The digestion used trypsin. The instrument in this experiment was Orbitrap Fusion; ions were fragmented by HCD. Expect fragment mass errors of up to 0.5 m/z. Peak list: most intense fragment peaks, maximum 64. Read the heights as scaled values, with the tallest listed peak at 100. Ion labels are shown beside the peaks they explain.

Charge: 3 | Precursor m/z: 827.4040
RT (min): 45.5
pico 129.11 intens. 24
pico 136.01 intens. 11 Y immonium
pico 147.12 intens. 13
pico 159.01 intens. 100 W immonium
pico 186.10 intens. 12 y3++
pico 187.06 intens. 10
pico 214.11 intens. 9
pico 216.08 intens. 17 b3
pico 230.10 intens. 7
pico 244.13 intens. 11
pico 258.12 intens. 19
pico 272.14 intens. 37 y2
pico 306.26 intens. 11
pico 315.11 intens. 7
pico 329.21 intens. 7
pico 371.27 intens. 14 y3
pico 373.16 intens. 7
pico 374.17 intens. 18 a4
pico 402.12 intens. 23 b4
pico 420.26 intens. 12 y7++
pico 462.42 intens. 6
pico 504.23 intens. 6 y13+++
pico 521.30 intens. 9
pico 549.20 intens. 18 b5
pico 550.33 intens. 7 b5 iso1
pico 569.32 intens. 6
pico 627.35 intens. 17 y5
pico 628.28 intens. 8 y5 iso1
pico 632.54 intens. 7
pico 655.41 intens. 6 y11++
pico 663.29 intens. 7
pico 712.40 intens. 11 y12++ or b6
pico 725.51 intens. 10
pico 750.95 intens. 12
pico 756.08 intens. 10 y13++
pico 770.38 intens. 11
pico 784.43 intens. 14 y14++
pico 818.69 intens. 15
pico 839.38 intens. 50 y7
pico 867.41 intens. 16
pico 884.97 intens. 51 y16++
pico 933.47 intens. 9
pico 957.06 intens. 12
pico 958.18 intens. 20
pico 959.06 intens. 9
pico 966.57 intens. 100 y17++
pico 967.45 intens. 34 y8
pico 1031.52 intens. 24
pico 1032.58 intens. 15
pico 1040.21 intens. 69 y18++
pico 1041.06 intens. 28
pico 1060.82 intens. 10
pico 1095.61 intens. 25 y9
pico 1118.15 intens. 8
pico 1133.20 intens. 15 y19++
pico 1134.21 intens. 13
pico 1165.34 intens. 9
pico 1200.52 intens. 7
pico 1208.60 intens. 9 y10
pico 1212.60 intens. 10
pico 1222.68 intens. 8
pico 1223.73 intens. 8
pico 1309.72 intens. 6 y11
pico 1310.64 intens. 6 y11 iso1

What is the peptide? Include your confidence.
SGAWFYNSGSNTLQQPDQKVPR
Match probability: 99%
Lower-ranked matches: none found

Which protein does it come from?
Regulating synaptic membrane exocytosis protein 2 (Rims2, Q9EQZ7), residues 187 to 208 (not unique: other genes encoding it, 1).

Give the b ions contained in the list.
b3, b4 and b5.

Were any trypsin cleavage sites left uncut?
It contains 1, located after K19.